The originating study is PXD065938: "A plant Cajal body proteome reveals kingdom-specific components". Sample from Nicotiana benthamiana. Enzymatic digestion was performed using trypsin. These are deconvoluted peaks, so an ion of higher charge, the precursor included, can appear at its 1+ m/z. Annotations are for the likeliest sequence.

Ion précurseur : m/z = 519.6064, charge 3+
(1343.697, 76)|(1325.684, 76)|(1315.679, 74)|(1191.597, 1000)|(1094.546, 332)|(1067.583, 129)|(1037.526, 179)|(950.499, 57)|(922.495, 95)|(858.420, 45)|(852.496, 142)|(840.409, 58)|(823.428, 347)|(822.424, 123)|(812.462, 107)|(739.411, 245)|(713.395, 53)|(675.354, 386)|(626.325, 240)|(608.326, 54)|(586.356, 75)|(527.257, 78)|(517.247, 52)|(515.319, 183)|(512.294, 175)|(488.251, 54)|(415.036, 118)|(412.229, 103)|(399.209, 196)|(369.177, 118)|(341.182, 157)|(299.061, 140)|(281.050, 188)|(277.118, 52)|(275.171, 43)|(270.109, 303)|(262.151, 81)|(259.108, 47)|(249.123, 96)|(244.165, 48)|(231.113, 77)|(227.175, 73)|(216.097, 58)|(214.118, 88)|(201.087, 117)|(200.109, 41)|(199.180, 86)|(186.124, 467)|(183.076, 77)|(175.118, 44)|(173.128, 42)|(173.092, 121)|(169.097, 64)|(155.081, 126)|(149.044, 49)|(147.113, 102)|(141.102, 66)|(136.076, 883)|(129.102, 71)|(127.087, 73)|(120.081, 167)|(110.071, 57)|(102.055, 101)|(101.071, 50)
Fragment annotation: {"y1": 147.113, "y2": 275.171, "y3": 412.229, "y4": 527.257, "y5": 626.325, "y6": 739.411, "y7": 852.496, "y9": 1067.583, "y11": 1343.697, "b2": 214.118, "y1-H2O": 129.102, "y11-H2O": 1325.684, "a2": 186.124, "immonium Q": 101.071, "immonium E": 102.055, "immonium H": 110.071, "immonium F": 120.081}
ID: NVEFSQLIVDHQK
How sure: confident
Chemical formula: C69H109N19O22
Calculated monoisotopic mass: 1555.7995 Da
Mass error: -1.3 ppm
Bond coverage: 9 of 12
Neutral mass: 1555.797 Da
Order taken from the database: N1-V2, E3-F4, S5-Q6